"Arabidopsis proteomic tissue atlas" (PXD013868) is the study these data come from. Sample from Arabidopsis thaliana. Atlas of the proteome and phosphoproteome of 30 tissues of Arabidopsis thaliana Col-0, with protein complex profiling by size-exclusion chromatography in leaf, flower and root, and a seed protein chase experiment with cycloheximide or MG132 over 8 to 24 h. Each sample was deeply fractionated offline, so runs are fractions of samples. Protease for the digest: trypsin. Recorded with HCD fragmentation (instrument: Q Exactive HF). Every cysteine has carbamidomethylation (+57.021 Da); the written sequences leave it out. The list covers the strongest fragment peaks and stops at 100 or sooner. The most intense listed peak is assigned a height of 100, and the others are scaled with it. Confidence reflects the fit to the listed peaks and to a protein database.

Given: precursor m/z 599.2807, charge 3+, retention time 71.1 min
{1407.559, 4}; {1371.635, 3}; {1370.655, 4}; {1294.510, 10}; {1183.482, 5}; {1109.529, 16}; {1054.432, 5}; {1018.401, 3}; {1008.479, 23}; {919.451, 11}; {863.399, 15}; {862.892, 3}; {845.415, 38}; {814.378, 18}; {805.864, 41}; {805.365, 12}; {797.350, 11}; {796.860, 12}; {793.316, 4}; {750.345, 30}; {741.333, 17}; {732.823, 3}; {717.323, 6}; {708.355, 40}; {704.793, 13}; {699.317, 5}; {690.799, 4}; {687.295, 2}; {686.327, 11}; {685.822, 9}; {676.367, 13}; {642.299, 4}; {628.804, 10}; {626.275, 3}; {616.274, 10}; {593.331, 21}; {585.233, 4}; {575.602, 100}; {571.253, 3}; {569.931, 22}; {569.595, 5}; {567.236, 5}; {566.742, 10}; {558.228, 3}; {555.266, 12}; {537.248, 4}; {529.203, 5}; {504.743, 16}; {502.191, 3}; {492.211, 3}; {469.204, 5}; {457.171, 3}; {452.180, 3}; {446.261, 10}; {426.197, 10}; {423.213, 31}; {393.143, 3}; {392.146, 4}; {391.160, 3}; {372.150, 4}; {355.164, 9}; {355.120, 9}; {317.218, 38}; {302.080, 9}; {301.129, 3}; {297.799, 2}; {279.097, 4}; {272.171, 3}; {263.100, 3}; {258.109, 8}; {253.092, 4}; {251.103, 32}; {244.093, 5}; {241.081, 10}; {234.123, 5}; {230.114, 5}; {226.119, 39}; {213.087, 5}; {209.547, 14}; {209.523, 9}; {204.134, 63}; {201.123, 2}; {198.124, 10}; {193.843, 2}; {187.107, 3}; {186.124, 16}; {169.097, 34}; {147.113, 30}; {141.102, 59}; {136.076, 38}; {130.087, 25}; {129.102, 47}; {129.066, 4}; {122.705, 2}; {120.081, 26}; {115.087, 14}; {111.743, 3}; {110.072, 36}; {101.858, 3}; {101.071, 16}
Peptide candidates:
  APQENFTYHDFELGK | 99%
Modified residues: none
Molecular formula: C82H114N20O26
Calculated mass: 1794.8213 Da
Precursor error: -0.6 ppm
Cleavages seen: 14 of 14
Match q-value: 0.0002
Stretches of unproven order: none
Identified fragments: 147.113 y1; 204.134 y2; 317.218 y3; 446.261 y4; 593.331 y5; 708.355 y6; 845.415 y7; 423.213 y7(2+); 1008.479 y8; 504.743 y8(2+); 1109.529 y9; 555.266 y9(2+); 628.804 y10(2+); 685.822 y11(2+); 750.345 y12(2+); 814.378 y13(2+); 862.892 y14(2+); 575.602 y14(3+); 169.097 b2; 426.197 b4; 796.860 b13(2+); 129.102 y1-H2O; 130.087 y1-NH3; 186.124 y2-H2O; 187.107 y2-NH3; 741.333 y12-H2O(2+); 805.365 y13-H2O(2+); 805.864 y13-NH3(2+); 141.102 a2; 198.124 internal PQ-CO; 226.119 internal PQ; 230.114 internal QE-CO; 244.093 internal EN; 253.092 internal HD; 258.109 internal QE; 263.100 internal DF; 301.129 internal YH; 355.164 internal PQE; 372.150 internal QEN; 391.160 internal ENF; 392.146 internal DFE; 469.204 internal PQEN; 492.211 internal ENFT; 529.203 internal HDFE; 616.274 internal PQENF; 717.323 internal PQENFT; 101.071 Q immonium; 110.072 H immonium; 120.081 F immonium; 136.076 Y immonium; 686.327 y11(2+) 13C